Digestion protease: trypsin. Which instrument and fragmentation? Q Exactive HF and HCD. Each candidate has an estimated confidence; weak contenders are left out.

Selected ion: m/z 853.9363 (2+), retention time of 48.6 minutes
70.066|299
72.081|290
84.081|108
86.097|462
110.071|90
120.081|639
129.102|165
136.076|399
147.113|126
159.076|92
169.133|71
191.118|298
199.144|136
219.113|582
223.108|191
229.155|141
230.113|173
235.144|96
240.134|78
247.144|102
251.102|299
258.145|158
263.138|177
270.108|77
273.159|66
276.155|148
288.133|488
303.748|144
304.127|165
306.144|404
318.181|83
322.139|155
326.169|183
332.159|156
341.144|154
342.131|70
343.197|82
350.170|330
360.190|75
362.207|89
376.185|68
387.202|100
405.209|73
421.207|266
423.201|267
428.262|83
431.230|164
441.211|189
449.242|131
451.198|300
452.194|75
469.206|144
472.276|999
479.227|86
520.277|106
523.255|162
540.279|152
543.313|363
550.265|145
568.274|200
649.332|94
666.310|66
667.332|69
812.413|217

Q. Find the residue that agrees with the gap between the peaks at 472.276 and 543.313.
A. Observed 71.037, residue mass 71.037, matched to alanine (A).

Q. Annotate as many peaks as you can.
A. 147.113 y1 +K | 276.155 y2 +E | 472.276 y4 +PV | 543.313 y5 +A | 812.413 y8 +PGD | 219.113 b2 +FA | 306.144 b3 +S | 469.206 b4 +Y | 568.274 b5 +V | 129.102 y1-H2O | 258.145 y2-H2O | 288.133 b3-H2O | 451.198 b4-H2O | 550.265 b5-H2O | 649.332 b6-H2O | 191.118 a2 | 441.211 a4 | 540.279 a5 | 159.076 int. AS | 199.144 int. VV | 223.108 int. SY-CO | 235.144 int. YV-CO | 251.102 int. SY | 263.138 int. YV | 270.108 int. PGD | 304.127 int. ASY-H2O | 322.139 int. ASY | 326.169 int. VEP | 332.159 int. SYV-H2O | 341.144 int. PGDA | 350.170 int. SYV | 362.207 int. YVV | 421.207 int. ASYV | 449.242 int. SYVV | 70.066 imm. P | 72.081 imm. V | 84.081 imm. K-NH3 | 120.081 imm. F | 136.076 imm. Y

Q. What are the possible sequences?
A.
1. FASYVVVEPGDAPVEK | 99%